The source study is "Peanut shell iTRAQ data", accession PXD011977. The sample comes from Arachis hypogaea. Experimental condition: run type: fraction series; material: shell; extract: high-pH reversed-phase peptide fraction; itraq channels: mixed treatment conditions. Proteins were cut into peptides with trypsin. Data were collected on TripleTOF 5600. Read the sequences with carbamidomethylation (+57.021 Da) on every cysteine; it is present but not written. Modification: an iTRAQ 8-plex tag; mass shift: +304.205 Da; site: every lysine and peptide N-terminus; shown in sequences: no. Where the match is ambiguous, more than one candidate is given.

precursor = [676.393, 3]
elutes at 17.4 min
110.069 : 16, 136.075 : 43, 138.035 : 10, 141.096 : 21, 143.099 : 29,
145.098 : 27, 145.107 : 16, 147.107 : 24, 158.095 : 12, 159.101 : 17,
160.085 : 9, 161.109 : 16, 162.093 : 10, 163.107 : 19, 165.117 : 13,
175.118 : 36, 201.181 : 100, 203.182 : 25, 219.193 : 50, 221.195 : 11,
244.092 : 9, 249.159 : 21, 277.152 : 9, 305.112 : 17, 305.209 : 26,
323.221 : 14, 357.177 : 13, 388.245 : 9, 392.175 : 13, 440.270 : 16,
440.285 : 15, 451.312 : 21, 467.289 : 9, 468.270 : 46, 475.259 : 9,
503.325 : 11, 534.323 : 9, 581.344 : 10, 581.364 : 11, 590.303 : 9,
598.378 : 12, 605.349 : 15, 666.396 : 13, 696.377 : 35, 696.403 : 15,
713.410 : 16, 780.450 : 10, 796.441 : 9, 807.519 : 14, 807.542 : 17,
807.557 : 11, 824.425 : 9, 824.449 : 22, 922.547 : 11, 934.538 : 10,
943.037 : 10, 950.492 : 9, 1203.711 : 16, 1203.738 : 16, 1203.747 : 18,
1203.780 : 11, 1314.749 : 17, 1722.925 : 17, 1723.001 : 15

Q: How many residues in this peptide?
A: 12 residues long.

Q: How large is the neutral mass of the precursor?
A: Multiplying (m/z − 1.00728) by 3 gives a neutral mass of 2026.157 Da.

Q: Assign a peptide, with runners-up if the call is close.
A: YLDQPALDTVKR, 0.99

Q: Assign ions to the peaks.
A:
  175.118 y1 +R
  807.542 y4 +TVK
  922.547 y5 +D
  1203.738 y8 +PAL
  666.396 y9++ +Q
  780.450 y11++ +LD
  468.270 b1 +Y
  581.364 b2 +L
  696.377 b3 +D
  824.449 b4 +Q
  158.095 y1-NH3
  1314.749 y9-NH3
  440.285 a1
  796.441 a4
  357.177 int(LDQ)
  136.075 imm. Y
  305.209 cleaved tag

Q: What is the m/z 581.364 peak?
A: At m/z 581.364 the ion is b2, which denotes the first 2 residues (YL), charge 1+.

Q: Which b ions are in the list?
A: b1, b2, b3 and b4.

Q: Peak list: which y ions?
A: y1, y4, y5, y8, y9 and y11.